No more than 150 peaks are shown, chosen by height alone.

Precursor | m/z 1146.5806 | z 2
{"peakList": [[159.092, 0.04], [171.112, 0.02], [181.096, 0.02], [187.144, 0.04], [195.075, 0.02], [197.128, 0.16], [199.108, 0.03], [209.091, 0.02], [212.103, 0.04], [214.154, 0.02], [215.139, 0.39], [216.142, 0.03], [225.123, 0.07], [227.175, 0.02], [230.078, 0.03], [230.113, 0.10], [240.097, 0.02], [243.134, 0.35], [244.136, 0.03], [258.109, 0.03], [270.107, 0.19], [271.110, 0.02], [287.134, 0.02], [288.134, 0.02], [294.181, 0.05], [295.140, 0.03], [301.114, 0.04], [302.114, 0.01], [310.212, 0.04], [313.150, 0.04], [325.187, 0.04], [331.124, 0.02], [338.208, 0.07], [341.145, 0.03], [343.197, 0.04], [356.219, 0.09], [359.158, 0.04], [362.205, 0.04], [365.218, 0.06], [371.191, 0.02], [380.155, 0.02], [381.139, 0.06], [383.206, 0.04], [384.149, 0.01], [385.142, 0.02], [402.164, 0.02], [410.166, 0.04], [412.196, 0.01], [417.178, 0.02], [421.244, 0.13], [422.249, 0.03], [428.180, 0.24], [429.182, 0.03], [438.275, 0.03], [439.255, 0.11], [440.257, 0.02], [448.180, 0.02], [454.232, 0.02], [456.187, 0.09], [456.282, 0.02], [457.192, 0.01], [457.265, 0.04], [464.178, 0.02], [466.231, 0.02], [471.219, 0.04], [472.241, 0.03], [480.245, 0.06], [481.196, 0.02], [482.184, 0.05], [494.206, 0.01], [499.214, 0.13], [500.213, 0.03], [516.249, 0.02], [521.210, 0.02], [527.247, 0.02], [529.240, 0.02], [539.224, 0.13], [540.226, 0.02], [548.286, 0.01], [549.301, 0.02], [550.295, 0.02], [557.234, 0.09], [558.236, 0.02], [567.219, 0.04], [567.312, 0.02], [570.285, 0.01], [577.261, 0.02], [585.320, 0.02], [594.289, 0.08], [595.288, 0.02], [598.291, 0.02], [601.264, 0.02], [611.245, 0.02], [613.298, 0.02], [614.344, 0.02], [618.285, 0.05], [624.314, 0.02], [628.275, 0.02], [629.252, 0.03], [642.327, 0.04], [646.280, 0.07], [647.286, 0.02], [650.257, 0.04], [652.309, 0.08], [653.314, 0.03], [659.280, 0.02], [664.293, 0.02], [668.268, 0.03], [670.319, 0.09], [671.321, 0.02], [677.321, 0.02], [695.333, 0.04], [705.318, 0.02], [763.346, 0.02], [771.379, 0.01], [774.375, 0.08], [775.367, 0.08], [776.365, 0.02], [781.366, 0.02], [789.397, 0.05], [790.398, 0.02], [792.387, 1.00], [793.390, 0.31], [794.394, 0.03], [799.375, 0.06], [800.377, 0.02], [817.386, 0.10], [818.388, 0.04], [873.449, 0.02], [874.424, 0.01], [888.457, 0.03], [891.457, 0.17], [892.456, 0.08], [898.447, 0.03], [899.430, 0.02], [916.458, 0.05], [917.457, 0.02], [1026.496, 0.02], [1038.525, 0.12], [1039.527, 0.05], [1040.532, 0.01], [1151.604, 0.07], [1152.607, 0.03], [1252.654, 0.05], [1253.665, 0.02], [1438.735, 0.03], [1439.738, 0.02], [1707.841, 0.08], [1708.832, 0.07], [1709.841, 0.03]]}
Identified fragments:
ion	m/z
y2 +FK	294.181
y3 +A	365.218
y4 +D	480.245
y5 +N	594.289
y6 +T	695.333
y7 +P	792.387
y8 +V	891.457
y9 +F	1038.525
y10 +L	1151.604
y11 +T	1252.654
y12 +W	1438.735
y15 +PGD	1707.841
b2 +EL	243.134
b3 +L	356.219
b4 +T	457.265
b5 +Q	585.320
y5-NH3	577.261
y6-H2O	677.321
y7-H2O	774.375
y7-NH3	775.367
y8-H2O	873.449
y8-NH3	874.424
b2-H2O	225.123
b3-H2O	338.208
b4-H2O	439.255
b5-H2O	567.312
a2	215.139
PT-CO internal	171.112
PT-H2O internal	181.096
VP internal	197.128
PT internal	199.108
TQ-H2O internal	212.103
LL internal	227.175
ND internal	230.078
TQ internal	230.113
PGD internal	270.107
WT internal	288.134
PTN-H2O internal	295.140
NDA internal	301.114
DW internal	302.114
PTN internal	313.150
LTQ-H2O internal	325.187
TND internal	331.124
LTQ internal	343.197
TLF internal	362.205
TNDA internal	402.164
PTND internal	428.180
NDAF internal	448.180
PGDW internal	456.187
LLTQ internal	456.282
PTNDA internal	499.214
WTLF internal	548.286
PGDWT internal	557.234
PTNDAF internal	646.280
PGDWTL internal	670.319
immonium W	159.092
a2 M+1	216.142
b2 M+1	244.136
PGD internal M+1	271.110
PTND internal M+1	429.182
b4-H2O M+1	440.257
PGDW internal M+1	457.192
PTNDA internal M+1	500.213
PGDWT internal M+1	558.236
y5 M+1	595.288
PTNDAF internal M+1	647.286
PGDWTL internal M+1	671.321
y7-NH3 M+1	776.365
y7 M+1	793.390
y7 M+2	794.394
y8 M+1	892.456
y9 M+1	1039.527
y9 M+2	1040.532
y10 M+1	1152.607
y11 M+1	1253.665
y12 M+1	1439.738
y15 M+1	1708.832
y15 M+2	1709.841
Interpretation: ELLTQPGDWTLFVPTNDAFK
Estimated probability: 0.99
Competing matches: n/a
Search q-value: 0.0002; Protein: Periostin (POSTN, Q15063); Position in protein: 523-542; Species: Homo sapiens; Order taken from the database: E1-L2, P6-D8, F19-K20

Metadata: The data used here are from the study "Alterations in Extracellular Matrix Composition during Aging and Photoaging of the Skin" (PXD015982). Species: Homo sapiens. Sample conditions: material: skin, forearm (sun-exposed). The enzyme used for digestion was trypsin. MS/MS acquired on LTQ Orbitrap Velos.